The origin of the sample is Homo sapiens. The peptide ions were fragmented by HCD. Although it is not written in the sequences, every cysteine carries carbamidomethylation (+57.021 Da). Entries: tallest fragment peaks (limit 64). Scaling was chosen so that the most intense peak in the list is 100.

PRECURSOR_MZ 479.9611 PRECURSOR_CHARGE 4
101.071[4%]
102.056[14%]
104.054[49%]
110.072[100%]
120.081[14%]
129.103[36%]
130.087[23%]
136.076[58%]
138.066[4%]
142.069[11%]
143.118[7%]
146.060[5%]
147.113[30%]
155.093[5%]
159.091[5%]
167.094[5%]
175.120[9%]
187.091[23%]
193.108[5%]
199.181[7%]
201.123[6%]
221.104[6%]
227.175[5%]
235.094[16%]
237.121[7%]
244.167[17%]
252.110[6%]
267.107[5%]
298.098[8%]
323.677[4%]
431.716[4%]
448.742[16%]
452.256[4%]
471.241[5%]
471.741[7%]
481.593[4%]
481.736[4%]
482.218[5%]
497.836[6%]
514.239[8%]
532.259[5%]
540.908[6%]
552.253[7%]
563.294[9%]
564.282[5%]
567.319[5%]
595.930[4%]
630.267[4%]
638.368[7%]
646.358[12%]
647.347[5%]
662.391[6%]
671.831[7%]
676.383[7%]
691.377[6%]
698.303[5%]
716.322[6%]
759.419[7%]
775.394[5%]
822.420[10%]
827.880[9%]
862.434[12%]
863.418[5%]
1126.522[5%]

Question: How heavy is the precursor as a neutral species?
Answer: Computed: 1915.815 Da. Method: (m/z − 1.00728) × 4.

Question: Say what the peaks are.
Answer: 147.113 = y1 +K | 646.358 = y5 | 323.677 = y5^2 | 775.394 = y6 +E | 862.434 = y7 +S | 431.716 = y7^2 | 1126.522 = y9 +TY | 514.239 = y13^3 | 827.880 = y14^2 +N | 552.253 = y14^3 | 595.930 = y15^3 +M | 129.103 = y1-18 | 130.087 = y1-17 | 235.094 = a2 | 252.110 = int GGH | 102.056 = E immonium | 104.054 = M immonium | 110.072 = H immonium | 136.076 = Y immonium

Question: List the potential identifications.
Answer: {"MMNGGHYTYSEN(+0.98)RVEK": "99%"}

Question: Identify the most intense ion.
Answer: m/z 110.072 = H immonium; the immonium ion of histidine.

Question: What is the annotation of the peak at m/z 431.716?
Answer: The peak at m/z 431.716 is y7^2: the last 7 residues (SENRVEK), charge 2+.

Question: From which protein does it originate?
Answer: Parkinson disease protein 7 (PARK7, Q99497), residues 133 to 148.

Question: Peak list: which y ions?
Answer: y1, y5, y6, y7, y9, y13, y14 and y15.